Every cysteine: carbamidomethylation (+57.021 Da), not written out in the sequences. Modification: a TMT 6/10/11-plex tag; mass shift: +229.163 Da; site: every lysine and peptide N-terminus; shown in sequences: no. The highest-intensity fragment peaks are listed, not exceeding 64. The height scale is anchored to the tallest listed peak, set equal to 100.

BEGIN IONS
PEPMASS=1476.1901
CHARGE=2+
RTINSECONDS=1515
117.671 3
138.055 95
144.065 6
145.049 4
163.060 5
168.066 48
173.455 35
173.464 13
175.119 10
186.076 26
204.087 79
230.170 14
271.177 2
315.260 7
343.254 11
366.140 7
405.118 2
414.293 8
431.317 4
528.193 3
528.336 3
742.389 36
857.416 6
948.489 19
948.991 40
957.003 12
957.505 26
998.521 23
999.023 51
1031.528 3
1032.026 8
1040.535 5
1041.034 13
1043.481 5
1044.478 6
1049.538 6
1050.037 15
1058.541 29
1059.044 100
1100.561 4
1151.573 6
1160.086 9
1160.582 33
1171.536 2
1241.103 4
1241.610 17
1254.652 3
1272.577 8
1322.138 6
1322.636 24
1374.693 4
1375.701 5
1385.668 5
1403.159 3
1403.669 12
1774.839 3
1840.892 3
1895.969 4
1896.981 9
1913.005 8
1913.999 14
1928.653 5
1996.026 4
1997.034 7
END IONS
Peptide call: LANLTQGEDQYYLR carrying about 1038 Da of N-glycan of unsettled composition, 0.90
Explained peaks:
138.055 ox HexNAc fragment
144.065 ox HexNAc fragment
168.066 ox HexNAc-2H2O
175.119 y1
186.076 ox HexNAc-H2O
204.087 ox HexNAc
230.170 whole tag
271.177 y2-NH3
315.260 a1
343.254 b1
366.140 ox HexHexNAc
414.293 b2
528.193 ox Hex2HexNAc
528.336 b3
742.389 y5
857.416 y6
957.003 Y0++
957.505 Y0++ isotope
1043.481 y8
1044.478 y8 isotope
1058.541 Y1++
1160.086 Y2++
1171.536 y9
1241.103 Y3++
1272.577 y10
1322.138 Y4++
1385.668 y11
1403.159 Y5++
1913.005 Y0
1913.999 Y0 isotope

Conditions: Sample organism: Homo sapiens. Sample details: material: sperm from semen; clinical group: normal. Digested with trypsin. MS2 spectra: HCD, acquired on Orbitrap Fusion.